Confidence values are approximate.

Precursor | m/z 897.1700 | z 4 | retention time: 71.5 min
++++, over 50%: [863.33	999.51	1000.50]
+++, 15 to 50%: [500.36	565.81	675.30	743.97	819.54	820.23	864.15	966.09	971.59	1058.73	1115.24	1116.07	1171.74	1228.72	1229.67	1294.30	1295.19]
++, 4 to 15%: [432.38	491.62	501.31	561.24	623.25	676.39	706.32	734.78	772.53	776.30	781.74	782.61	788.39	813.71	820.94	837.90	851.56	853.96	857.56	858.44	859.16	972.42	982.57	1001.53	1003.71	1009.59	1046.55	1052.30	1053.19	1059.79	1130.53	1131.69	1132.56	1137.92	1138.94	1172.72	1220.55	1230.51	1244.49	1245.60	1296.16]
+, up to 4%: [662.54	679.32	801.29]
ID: ADAQQN[Deamidated]KFNKDQ[Deamidated]QSAFYEILNMPNLNEEQR, 10% or ADAQQN[Deamidated]KFNKDQQ[Deamidated]SAFYEILNMPNLNEEQR, 10% or ADAQQN[Deamidated]KFN[Deamidated]KDQQSAFYEILNMPNLNEEQR, 10% or ADAQQNKFN[Deamidated]KDQ[Deamidated]QSAFYEILNMPNLNEEQR, 5%
Observed mass: 3584.651 Da
Peak annotations (first sequence): y(3) (432.38), y(4) (561.24), y(5) (675.30), y(6) (788.39), y(8) (999.51), y(8)++ (500.36), y(9) (1130.53), y(9)++ (565.81), y(11)++ (679.32), y(20)++ (1220.55), b(18)++ (1058.73), b(19)++ (1115.24), b(19)+++ (743.97), b(20)++ (1171.74), b(20)+++ (781.74), b(21)++ (1228.72), b(21)+++ (819.54), b(22)++ (1294.30), b(22)+++ (863.33), y(5) isotope (676.39), y(8) isotope (1000.50), y(9) isotope (1131.69)

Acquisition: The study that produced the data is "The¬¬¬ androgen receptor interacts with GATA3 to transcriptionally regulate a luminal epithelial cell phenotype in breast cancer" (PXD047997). Source organism: Homo sapiens. Conditions of this sample: material: breast cancer cell line chromatin; extract: chromatin immunoprecipitation (RIME). Enzymatic digestion was performed using trypsin. How were the spectra acquired? On LTQ Orbitrap Velos, using CID. Fragment tolerance: 0.5 m/z.